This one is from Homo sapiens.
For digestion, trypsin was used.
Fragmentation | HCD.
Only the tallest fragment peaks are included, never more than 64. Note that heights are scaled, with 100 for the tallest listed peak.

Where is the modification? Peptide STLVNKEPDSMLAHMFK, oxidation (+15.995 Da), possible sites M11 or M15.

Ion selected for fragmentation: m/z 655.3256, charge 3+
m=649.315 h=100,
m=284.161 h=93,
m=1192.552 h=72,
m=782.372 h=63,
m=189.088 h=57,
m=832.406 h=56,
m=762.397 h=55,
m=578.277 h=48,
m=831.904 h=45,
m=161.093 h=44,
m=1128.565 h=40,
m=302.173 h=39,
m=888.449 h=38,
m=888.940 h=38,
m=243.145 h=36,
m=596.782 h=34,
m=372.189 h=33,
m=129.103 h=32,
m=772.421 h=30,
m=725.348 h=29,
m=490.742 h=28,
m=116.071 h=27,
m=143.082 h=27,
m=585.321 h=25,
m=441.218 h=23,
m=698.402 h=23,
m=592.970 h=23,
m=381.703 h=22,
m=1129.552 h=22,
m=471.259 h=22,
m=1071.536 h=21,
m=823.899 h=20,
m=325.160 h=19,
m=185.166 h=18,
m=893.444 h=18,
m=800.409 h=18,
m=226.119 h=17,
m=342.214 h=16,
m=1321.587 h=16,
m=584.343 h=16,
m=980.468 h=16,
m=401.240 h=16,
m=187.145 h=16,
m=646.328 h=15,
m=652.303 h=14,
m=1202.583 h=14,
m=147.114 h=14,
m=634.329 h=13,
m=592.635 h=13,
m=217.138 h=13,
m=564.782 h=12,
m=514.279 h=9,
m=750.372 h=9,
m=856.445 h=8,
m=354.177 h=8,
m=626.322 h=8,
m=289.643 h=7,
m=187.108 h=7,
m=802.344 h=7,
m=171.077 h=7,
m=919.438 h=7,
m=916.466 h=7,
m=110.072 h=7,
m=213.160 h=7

The position is M15, as in STLVNKEPDSMLAHM(+15.99)FK. The evidence from y(3) at 441.218, y(4) at 578.277 and y(6) at 762.397 fits M15 and not M11.

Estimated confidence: 99%
Annotated peaks: Imm-H (110.07), y(1)-H2O (129.10), y(1) (147.11), a(2) (161.09), b(2)-H2O (171.08), internal LV-CO (185.17), b(2) (189.09), internal LV (213.16), internal NK (243.15), b(3)-H2O (284.16), y(4)(2+) (289.64), b(3) (302.17), y(5)(2+) (325.16), internal VNK (342.21), internal NKE-H2O (354.18), internal NKE (372.19), y(6)(2+) (381.70), b(4) (401.24), y(3) (441.22), internal VNKE (471.26), y(8)(2+) (490.74), y(4)-CH4SO (514.28), y(10)-CH4SO(2+) (564.78), y(4) (578.28), y(5)-CH4SO (585.32), y(15)(3+) (592.64), y(15)(3+)+i (592.97), y(10)(2+) (596.78), y(16)(3+) (626.32), y(5) (649.32), y(11)-H2O(2+) (652.30), y(6)-CH4SO (698.40), y(12)(2+) (725.35), y(13)-CH4SO(2+) (750.37), y(6) (762.40), b(7) (772.42), y(13)(2+) (782.37), y(14)(2+) (831.90), y(14)(2+)+i (832.41), y(15)-CH4SO(2+) (856.45), y(15)(2+) (888.45), y(7) (893.44), y(8) (980.47), b(10) (1071.54), y(10) (1192.55), b(11) (1202.58), y(11) (1321.59)